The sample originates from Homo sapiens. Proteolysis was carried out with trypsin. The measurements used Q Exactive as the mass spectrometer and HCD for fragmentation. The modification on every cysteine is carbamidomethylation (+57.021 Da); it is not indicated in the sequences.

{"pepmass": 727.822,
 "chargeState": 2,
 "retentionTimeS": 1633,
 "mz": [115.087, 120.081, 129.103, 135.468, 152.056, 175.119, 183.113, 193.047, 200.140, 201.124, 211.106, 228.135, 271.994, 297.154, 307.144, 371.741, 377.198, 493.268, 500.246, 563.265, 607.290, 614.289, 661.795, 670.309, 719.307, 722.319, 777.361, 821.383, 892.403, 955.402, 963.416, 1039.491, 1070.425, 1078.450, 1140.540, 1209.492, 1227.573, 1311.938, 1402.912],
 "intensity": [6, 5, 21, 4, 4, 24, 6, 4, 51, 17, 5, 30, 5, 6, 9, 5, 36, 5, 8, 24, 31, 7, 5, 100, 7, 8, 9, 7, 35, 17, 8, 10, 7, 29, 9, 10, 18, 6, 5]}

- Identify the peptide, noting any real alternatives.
    DIRDYNDADMAR [0.99]

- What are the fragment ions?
  y1 (175.12) | y3 (377.20) | y5 (563.27) | y8 (955.40) | y9 (1070.43) | y11(2+) (670.31) | b4 (500.25) | b6 (777.36) | b8 (963.42) | b9 (1078.45) | b10 (1209.49) | y11-NH3(2+) (661.80) | b2-H2O (211.11) | a2 (201.12) | precursor-NH3(2+) (719.31)

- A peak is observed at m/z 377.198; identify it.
  For m/z 377.198, the assignment is y3: the last 3 residues (MAR), charge 1+.

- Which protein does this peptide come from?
  LRP chaperone MESD (MESD, Q14696), residues 54 to 65.